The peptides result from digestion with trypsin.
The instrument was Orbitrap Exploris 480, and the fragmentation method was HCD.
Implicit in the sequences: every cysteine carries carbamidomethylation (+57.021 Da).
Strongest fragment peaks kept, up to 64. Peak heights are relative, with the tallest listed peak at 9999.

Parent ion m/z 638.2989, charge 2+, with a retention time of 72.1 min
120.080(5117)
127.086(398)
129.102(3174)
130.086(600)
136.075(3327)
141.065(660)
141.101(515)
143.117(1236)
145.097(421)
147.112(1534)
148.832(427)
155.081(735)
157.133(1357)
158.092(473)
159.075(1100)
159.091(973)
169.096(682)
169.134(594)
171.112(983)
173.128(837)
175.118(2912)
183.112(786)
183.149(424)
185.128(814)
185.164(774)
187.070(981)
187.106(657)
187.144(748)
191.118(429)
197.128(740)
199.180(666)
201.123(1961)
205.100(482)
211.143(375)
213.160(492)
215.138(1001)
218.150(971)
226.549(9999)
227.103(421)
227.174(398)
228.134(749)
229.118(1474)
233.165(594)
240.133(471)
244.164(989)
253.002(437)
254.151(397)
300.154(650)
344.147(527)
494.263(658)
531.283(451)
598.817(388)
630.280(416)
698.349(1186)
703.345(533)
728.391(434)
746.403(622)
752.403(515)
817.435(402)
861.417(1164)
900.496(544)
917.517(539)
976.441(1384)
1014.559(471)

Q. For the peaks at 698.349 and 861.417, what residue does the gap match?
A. With a residue mass of 163.063, tyrosine (Y) matches the gap of 163.068.

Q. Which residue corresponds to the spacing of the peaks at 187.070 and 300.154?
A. Peak-to-peak difference 113.084; matches leucine or isoleucine (L/I), residue mass 113.084.

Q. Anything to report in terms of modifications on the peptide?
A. Nope.

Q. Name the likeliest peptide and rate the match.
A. ADIDYGFFEAK
Conf.: 99%
Next best: n/a

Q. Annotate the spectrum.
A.
120.080,imm(F)
129.102,y1-H2O
130.086,y1-NH3
136.075,imm(Y)
147.112,y1
159.075,a2
187.070,b2
201.123,y2-NH3
218.150,y2
300.154,b3
344.147,internal-DID
494.263,y4
698.349,y6
861.417,y7
976.441,y8

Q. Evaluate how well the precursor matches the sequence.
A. The theoretical m/z is 638.2982, which gives an error of +1.0 ppm.